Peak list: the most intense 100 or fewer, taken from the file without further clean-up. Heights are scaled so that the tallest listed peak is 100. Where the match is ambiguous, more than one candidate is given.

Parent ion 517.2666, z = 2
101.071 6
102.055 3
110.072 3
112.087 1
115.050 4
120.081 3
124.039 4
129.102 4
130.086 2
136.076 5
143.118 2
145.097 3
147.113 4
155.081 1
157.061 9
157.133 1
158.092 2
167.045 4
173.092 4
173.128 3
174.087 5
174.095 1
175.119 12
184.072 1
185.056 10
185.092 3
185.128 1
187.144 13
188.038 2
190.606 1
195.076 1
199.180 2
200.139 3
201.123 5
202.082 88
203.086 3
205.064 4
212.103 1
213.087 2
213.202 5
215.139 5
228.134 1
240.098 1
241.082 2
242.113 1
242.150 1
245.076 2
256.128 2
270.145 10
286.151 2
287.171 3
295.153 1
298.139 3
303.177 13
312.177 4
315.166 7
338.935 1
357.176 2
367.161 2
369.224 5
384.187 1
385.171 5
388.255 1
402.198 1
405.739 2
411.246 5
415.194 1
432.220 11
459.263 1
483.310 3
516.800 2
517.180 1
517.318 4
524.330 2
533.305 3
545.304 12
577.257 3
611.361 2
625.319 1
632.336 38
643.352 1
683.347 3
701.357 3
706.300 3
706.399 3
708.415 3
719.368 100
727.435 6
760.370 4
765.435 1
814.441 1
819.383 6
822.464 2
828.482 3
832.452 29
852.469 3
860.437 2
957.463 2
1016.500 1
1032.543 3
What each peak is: y1 +R at 175.12, y3 +GA at 303.18, y4 +E at 432.22, y5 +L at 545.30, y6 +S at 632.34, y7 +S at 719.37, y8 +I at 832.45, b2 +SN at 202.08, b3 +I at 315.17, b4 +S at 402.20, y1-NH3 at 158.09, y3-NH3 at 286.15, y4-NH3 at 415.19, y7-H2O at 701.36, y8-H2O at 814.44, b2-H2O at 184.07, b2-NH3 at 185.06, b3-NH3 at 298.14, b4-H2O at 384.19, b4-NH3 at 385.17, a2 at 174.09, a3 at 287.17, int(IS-CO) at 173.13, int(NI-CO) at 200.14, int(IS) at 201.12, int(NI) at 228.13, imm(E) at 102.06, imm(R-NH3) at 112.09, b2 M+1 at 203.09
Peptide call: SNISSLEGAR [0.99]
PTMs: none; Calculated monoisotopic mass: 1032.5200 Da; Precursor error: -1.3 ppm; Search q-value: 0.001; Species: Homo sapiens; Order taken from the database: S1-N2, G8-A9

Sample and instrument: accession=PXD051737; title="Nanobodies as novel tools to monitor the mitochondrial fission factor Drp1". Taxon: Homo sapiens. Proteins were digested with trypsin. These spectra were measured on Q Exactive HF. Fragment peaks have been charge-reduced to 1+ wherever their charge could be determined.